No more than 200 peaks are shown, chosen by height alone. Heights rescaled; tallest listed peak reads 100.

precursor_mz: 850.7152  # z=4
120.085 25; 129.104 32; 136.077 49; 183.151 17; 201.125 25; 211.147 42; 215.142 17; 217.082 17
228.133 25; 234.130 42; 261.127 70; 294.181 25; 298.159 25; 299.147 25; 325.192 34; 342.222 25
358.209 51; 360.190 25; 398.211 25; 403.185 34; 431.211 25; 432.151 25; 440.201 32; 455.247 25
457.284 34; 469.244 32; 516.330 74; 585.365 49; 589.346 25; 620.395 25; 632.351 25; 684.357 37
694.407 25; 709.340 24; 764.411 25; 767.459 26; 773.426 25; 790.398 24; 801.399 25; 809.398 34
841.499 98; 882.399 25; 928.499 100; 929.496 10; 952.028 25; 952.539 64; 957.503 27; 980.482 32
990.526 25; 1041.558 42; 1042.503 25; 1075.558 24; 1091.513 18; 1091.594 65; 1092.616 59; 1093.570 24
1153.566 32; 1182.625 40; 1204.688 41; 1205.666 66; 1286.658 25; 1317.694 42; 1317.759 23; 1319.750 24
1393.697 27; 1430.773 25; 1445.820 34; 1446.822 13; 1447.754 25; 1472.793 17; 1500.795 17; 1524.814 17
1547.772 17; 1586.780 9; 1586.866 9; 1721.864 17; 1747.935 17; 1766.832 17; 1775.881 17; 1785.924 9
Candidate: DPINKATIANMDTIPLFVQLLYSPLDNVKR
Match confidence: 60%
Close rivals: another sequence or form, 40%
Explained peaks:
- 928.499: b17^2+
- 841.499: y7
- 516.330: y4
- 1091.594: y9
- 136.077: imm(Y)
- 1204.688: y10
- 1445.820: y12
- 120.085: imm(F)
- 1317.759: y11
- 1446.822: y12 isotope

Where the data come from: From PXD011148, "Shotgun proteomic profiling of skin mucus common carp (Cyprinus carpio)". The sample was obtained from Cyprinus carpio. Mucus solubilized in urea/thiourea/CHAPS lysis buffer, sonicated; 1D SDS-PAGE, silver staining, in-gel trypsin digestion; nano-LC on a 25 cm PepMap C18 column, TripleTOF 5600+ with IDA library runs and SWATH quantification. Recorded for this sample: material: skin mucus; treatment: non-exposed control; group: non-exposed control. The sample was digested using trypsin. Mass spectrometer: TripleTOF 5600.